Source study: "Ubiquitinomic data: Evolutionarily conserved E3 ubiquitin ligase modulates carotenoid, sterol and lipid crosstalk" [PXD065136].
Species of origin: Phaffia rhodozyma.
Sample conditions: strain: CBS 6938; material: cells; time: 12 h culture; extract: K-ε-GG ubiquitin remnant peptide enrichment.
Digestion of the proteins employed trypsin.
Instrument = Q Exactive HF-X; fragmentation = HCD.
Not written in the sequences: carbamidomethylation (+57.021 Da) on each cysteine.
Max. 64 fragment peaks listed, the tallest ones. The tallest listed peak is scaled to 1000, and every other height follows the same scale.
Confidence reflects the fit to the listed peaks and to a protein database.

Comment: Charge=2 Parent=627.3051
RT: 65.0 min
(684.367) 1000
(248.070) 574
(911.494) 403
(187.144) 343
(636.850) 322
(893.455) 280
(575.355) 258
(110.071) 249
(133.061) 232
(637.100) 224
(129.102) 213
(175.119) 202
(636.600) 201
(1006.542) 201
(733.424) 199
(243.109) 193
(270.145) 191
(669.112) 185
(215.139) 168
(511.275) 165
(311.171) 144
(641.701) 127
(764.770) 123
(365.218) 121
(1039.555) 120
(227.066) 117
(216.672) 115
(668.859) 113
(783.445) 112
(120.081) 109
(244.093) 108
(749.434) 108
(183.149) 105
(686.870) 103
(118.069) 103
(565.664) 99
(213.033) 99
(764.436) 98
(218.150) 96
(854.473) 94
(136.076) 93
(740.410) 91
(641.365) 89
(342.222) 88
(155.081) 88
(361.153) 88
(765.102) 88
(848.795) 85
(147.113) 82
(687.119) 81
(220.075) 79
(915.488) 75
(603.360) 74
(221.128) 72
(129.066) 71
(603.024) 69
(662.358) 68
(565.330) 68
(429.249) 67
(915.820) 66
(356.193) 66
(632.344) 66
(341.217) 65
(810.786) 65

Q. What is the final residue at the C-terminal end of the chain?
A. Residue: lysine (K).

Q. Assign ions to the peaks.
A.
ion	m/z
y1 +K	147.113
y2 +A	218.150
y3 +F	365.218
y5 +PL	575.355
y7 +GT	733.424
y8 +C	893.455
y9 +L	1006.542
b2 +SC	248.070
b3 +L	361.153
y1-18	129.102
a2	220.075
int(PLFA)	429.249
imm. F	120.081

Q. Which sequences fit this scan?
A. SCLCGTPLFAK
How sure: 99%

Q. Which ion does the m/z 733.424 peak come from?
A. The ion at m/z 733.424 is y7, corresponding to the last 7 residues (GTPLFAK), charge 1+.

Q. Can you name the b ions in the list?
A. b2 and b3.

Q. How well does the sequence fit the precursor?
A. The error is +1.0 ppm relative to the theoretical m/z of 627.3045.

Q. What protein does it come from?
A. MMS19 nucleotide excision repair protein (A0A0F7SHR4), residues 234 to 244.